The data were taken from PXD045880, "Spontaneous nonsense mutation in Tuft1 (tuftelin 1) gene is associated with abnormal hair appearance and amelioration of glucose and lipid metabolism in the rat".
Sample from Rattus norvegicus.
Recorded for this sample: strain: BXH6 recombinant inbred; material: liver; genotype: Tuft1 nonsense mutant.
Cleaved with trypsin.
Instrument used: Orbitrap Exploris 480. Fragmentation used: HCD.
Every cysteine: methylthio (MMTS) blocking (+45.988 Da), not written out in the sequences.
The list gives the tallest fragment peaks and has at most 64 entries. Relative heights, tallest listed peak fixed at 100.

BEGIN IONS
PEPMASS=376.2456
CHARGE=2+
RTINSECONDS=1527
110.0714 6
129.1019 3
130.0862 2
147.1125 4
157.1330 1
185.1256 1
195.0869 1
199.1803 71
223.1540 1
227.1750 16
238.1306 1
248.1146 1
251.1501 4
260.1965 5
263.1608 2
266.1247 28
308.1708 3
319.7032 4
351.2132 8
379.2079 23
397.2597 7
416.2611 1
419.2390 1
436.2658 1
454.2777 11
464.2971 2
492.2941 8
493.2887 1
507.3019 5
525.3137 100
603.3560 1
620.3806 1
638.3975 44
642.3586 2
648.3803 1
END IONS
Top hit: LLAGHLK
Estimated confidence: almost certain
Molecular formula: C35H62N10O8
Backbone bonds with an ion: 6 of 6
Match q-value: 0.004
Identified fragments:
| m/z | ion |
|---|---|
| 110.0714 | immonium H |
| 129.1019 | y1-H2O |
| 130.0862 | y1-NH3 |
| 147.1125 | y1 |
| 195.0869 | internal GH |
| 199.1803 | a2 |
| 223.1540 | internal HL-CO |
| 227.1750 | b2 |
| 251.1501 | internal HL |
| 260.1965 | y2 |
| 263.1608 | y5++ |
| 266.1247 | internal AGH |
| 308.1708 | internal GHL |
| 319.7032 | y6++ |
| 379.2079 | internal LAGH |
| 397.2597 | y3 |
| 436.2658 | y4-H2O |
| 454.2777 | y4 |
| 464.2971 | a5 |
| 492.2941 | b5 |
| 525.3137 | y5 |
| 638.3975 | y6 |